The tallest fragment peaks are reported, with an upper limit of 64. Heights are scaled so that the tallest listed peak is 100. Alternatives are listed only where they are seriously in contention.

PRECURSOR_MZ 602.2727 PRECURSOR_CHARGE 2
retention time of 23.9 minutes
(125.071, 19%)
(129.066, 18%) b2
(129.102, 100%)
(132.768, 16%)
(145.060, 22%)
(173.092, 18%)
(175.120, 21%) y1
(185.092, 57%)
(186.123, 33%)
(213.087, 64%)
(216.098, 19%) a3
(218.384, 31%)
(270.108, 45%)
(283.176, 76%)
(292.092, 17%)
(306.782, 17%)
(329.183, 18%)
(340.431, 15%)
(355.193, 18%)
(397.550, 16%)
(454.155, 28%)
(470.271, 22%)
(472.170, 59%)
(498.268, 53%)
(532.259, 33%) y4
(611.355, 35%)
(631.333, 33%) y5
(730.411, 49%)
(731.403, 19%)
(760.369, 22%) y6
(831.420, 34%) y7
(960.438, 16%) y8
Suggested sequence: GADEAEVGHYR (99%)
Modified residues: none; Theoretical neutral mass: 1202.5316 Da; Precursor mass error: -0.6 ppm; Intensity explained: 19%; Cleavage: one end was not made by the enzyme

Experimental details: Experimental condition: material: conidial surface peptides (trypsin shaving); medium: potato dextrose agar. The protease here was trypsin. Tandem mass spectra were obtained on Q Exactive HF.